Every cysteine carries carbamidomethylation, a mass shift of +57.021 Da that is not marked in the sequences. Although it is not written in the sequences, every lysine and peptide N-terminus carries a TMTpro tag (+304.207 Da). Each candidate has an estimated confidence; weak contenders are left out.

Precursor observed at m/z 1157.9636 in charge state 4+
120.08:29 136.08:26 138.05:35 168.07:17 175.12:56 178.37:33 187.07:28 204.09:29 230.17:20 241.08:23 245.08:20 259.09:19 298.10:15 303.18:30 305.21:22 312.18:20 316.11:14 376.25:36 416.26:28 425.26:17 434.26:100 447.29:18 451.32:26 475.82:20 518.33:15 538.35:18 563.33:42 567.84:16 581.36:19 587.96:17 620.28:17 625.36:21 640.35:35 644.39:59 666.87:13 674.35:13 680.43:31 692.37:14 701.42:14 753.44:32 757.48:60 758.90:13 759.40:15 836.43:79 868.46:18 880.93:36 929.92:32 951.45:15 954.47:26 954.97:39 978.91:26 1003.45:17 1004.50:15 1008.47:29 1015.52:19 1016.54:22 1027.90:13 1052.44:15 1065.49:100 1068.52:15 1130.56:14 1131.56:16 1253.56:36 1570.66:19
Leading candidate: AAAKS(ph)DDT(ph)S(ph)DEDFVEEAGEEDGGSDGMGGDGSEFLQR
Probability: 95%
PTMs: phosphorylation on S5, phosphorylation on T8 and phosphorylation on S9
Elemental formula: C167[13C]14H279N44[15N]4O85P3S
Bonds covered: 16 of 36
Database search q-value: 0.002
Protein match: Protein HEXIM1 (Hexim1, Q8R409)
Taxon: Mus musculus
Measured neutral mass: 4627.825 Da
Matched peaks: Imm-F at 120.08, y1 at 175.12, internal GEE-H2O at 298.10, y2 at 303.18, tag ion at 305.21, internal GEE at 316.11, b1 at 376.25, y3 at 416.26, b2 at 447.29, b4 2+ at 475.82, b3 at 518.33, y4 at 563.33, b6-H3PO4 2+ at 567.84, b7-H3PO4 2+ at 625.36, b7 2+ at 674.35, y5 at 692.37, y7 at 836.43, y8 at 951.45, b12-H3PO4 2+ at 978.91, y9 at 1008.47, b12 2+ at 1027.90, b13-H3PO4 2+ at 1052.44, y10 at 1065.49, y12 at 1253.56

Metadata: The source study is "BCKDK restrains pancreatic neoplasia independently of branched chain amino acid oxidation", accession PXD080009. The sample is from Mus musculus. Experimental condition: material: pancreas tissue; extract: phosphopeptide enrichment (Fe-NTA). Digestion protease: trypsin. MS/MS on Orbitrap Fusion Lumos, fragmentation by HCD.